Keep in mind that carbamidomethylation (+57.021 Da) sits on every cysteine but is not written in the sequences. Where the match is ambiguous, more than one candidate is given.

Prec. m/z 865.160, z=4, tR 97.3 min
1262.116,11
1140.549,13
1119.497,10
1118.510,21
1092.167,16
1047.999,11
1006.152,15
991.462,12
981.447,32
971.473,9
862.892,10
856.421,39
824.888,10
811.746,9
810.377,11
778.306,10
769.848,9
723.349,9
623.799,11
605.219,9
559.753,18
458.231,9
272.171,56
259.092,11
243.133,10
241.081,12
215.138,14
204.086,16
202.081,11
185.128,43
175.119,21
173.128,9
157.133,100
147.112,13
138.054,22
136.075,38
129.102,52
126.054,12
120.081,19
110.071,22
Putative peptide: ALEESNYELEGKIKEWYEKHGNSHQGEPR (confidence 0.90)
PTMs: none; Monoisotopic mass: 3456.6335 Da; Matched intensity: 64%; Protein: Keratin, type I cytoskeletal 10 (KRT10, P13645); Location: 166-194; Organism: Homo sapiens; Residues whose order the peaks leave open: A1-L2, E3-E10, G11-K12, K14-E15, Y17-E18, G21-N22, H24-Q25, G26-E27
Peak annotations: 157.13 = a(2), 272.17 = y(2), 185.13 = b(2), 136.08 = imm(Y), 981.45 = y(9), 110.07 = imm(H), 175.12 = y(1), 1118.51 = y(10), 559.75 = y(10)^2+, 215.14 = internal-LE-28, 1140.55 = y(19)^2+, 241.08 = internal-EE-18, 991.46 = y(16)^2+, 202.08 = internal-SN, 1048.00 = y(17)^2+, 259.09 = internal-EE, 810.38 = y(7), 623.80 = y(11)^2+, 862.89 = y(14)^2+, 243.13 = internal-LE, 458.23 = y(4), 769.85 = y(13)^2+, 723.35 = y(6)

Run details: In terms of species, the sample is from Homo sapiens. Sample conditions: material: primary fibroblasts; treatment: interleukin 1-beta; extract: cytoplasmic fraction; method: Q Exactive, data-dependent, label-free. Enzyme used for proteolysis: trypsin. MS2 fragmentation method: HCD.